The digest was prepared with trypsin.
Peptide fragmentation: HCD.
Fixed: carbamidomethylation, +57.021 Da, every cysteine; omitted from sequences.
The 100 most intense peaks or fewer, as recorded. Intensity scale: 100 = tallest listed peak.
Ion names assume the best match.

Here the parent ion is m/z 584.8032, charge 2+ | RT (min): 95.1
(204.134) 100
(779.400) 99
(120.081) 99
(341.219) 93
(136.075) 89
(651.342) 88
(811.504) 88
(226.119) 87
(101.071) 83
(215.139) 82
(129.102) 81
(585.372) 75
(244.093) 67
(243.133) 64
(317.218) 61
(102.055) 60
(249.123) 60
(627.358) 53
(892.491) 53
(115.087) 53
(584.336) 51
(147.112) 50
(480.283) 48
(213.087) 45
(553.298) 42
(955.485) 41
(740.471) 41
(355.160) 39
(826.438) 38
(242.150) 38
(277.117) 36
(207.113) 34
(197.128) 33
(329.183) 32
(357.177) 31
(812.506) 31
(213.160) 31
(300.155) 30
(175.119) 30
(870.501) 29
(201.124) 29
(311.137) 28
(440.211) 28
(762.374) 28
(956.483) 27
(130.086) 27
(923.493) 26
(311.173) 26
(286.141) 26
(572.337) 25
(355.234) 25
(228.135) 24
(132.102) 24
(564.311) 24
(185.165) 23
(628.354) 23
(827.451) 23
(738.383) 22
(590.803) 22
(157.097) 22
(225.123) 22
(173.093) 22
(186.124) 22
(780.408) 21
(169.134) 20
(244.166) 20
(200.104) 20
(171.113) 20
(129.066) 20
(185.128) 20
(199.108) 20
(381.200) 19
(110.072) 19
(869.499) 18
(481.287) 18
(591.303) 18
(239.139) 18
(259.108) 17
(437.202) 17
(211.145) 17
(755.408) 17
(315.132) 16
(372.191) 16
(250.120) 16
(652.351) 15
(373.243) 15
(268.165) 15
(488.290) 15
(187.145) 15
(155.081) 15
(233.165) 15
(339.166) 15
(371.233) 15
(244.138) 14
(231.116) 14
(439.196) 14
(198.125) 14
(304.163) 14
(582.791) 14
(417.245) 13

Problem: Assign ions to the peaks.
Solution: immonium Q (101.07); a1 (102.06); immonium F (120.08); y1 (175.12); a2 (249.12); b2-H2O (259.11); b2 (277.12); y2 (304.16); b3-H2O (372.19); y6-H2O²⁺ (381.20); y3 (417.25); y4 (564.31); y5 (651.34); y5 13C (652.35); y6-NH3 (762.37); y6 (779.40); y6 13C (780.41); y7 (892.49)

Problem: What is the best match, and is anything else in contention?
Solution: EFIQSFIER (99%)

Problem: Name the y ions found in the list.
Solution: y1, y2, y3, y4, y5, y6 and y7.

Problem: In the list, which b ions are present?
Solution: b2.

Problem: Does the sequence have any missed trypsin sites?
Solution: None.